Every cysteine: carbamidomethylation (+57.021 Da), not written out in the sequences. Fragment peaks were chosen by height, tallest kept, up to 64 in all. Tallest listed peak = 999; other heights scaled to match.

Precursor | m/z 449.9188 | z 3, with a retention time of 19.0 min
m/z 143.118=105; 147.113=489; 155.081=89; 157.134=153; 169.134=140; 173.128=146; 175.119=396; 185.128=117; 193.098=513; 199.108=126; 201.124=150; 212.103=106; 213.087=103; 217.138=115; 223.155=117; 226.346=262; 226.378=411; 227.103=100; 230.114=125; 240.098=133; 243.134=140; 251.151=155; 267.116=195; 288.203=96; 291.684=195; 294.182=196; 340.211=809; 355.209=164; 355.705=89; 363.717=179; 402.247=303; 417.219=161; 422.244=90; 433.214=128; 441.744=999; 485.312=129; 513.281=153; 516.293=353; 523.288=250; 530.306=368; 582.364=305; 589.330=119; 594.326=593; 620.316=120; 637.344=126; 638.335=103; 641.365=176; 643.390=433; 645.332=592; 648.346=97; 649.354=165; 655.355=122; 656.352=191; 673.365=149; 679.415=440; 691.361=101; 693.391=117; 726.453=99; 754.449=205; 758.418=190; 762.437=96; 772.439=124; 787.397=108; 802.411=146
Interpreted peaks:
* 147.113 = y(1)
* 294.182 = y(2)
* 422.244 = y(3)
* 523.288 = y(4)
* 594.326 = y(5)
* 637.344 = b(5)-H2O
* 655.355 = b(5)
* 693.391 = y(6)
Sequence: [Carbamyl]-KRPETVATQFK (very weak, 25%)
Observed mass: 1346.735 Da

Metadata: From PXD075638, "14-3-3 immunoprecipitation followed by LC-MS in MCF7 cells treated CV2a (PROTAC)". Sample organism: Homo sapiens. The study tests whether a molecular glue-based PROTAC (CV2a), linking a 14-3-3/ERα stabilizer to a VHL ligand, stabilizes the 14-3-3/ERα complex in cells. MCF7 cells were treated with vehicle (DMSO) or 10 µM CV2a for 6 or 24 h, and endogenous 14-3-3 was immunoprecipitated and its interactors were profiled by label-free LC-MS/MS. Sample details: strain: MCF7; material: cells; extract: pan-14-3-3 immunoprecipitation. Peptides were produced with trypsin as the protease. The fragmentation method was HCD, and the measurements were made on Orbitrap Exploris 480.